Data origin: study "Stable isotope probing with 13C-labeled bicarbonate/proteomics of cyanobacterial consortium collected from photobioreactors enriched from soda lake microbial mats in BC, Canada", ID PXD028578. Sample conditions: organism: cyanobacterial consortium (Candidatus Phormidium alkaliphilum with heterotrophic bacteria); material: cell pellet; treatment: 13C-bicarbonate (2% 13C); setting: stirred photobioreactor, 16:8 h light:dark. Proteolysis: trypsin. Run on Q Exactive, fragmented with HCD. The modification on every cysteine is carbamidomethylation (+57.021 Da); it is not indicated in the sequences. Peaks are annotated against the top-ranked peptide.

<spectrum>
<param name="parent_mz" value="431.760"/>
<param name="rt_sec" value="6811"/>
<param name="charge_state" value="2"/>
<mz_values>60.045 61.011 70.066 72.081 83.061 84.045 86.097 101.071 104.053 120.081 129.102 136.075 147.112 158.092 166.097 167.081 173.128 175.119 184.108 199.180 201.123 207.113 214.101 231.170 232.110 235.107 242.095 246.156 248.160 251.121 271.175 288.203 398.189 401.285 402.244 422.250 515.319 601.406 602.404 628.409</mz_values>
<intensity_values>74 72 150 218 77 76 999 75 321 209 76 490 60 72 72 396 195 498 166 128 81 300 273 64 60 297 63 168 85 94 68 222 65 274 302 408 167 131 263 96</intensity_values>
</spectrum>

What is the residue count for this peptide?
8 residues.

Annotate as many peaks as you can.
175.119,y1
288.203,y2
402.244,y4
628.409,y6
235.107,b2
158.092,y1-NH3
271.175,y2-NH3
207.113,a2
86.097,immonium L/I
136.075,immonium Y

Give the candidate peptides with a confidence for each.
YALIGGLR (probable)

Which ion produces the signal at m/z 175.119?
Assignment for m/z 175.119: y1, i.e. the last residue (R), charge 1+.

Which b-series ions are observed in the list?
b2.

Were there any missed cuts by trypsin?
Zero.

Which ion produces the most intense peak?
m/z 86.097, ion immonium L/I, the immonium ion of leucine or isoleucine.